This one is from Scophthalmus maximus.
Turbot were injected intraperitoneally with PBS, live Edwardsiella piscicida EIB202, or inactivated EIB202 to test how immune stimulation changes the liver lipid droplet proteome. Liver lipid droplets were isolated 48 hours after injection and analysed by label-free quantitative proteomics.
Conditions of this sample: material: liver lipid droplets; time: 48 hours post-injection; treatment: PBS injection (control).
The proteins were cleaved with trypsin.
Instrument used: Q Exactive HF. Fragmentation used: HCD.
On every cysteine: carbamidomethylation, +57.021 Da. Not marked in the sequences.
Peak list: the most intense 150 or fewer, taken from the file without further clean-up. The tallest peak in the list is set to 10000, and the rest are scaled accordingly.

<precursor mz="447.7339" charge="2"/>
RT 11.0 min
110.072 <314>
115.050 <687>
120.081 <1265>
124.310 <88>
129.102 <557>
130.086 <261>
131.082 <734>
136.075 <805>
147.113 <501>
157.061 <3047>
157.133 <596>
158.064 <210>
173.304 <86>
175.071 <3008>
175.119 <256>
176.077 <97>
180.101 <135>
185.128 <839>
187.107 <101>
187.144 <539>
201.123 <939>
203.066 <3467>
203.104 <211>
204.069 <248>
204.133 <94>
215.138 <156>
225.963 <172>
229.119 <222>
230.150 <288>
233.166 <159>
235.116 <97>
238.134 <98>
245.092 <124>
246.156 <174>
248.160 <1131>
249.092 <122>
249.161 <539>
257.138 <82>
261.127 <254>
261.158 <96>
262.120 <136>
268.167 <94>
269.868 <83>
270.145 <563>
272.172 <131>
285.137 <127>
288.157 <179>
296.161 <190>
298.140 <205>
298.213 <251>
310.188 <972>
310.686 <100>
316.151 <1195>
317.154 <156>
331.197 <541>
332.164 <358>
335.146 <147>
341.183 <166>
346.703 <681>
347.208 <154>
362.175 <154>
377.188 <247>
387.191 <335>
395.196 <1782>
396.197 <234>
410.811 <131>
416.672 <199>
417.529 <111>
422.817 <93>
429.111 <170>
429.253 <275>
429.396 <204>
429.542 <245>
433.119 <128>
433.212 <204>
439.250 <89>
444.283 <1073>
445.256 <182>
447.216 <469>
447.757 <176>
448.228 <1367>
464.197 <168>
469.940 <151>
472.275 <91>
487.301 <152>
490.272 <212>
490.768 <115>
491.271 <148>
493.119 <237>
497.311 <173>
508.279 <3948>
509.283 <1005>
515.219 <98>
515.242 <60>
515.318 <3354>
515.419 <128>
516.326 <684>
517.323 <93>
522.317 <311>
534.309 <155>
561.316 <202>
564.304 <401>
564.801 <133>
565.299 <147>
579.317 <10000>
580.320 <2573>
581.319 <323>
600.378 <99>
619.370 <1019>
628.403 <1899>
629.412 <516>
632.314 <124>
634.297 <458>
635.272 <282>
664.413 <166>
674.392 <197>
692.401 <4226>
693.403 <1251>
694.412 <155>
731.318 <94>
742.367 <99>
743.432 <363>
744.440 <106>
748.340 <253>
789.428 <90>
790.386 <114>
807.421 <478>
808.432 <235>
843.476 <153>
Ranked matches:
1. SDIALM(ox)TK | almost certain, 99%
Theoretical neutral mass: 893.4528 Da | Mass error: +0.5 ppm | Matched intensity: 69% | Bonds covered: 7 of 7 | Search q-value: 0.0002 | Measured neutral mass: 893.453 Da
Interpreted peaks: [(147.113, "y1"), (248.160, "y2"), (395.196, "y3"), (508.279, "y4"), (579.317, "y5"), (692.401, "y6"), (346.703, "y6^2+"), (807.421, "y7"), (203.066, "b2"), (316.151, "b3"), (387.191, "b4"), (129.102, "y1-18"), (130.086, "y1-17"), (230.150, "y2-18"), (331.197, "y3-64"), (377.188, "y3-18"), (444.283, "y4-64"), (490.272, "y4-18"), (515.318, "y5-64"), (628.403, "y6-64"), (674.392, "y6-18"), (743.432, "y7-64"), (298.140, "b3-18"), (175.071, "a2"), (288.157, "a3"), (157.133, "internal-IA-28"), (185.128, "internal-IA"), (201.123, "internal-DI-28"), (229.119, "internal-DI"), (249.092, "internal-M(ox)T"), (261.127, "internal-LM(ox)"), (298.213, "internal-IAL"), (332.164, "internal-ALM(ox)"), (362.175, "internal-LM(ox)T"), (433.212, "internal-ALM(ox)T"), (176.077, "a2 isotope"), (204.069, "b2 isotope"), (317.154, "b3 isotope"), (347.208, "y6^2+ isotope"), (396.197, "y3 isotope"), (509.283, "y4 isotope"), (516.326, "y5-64 isotope"), (580.320, "y5 isotope"), (581.319, "y5 2nd isotope"), (629.412, "y6-64 isotope"), (693.403, "y6 isotope"), (694.412, "y6 2nd isotope"), (744.440, "y7-64 isotope")]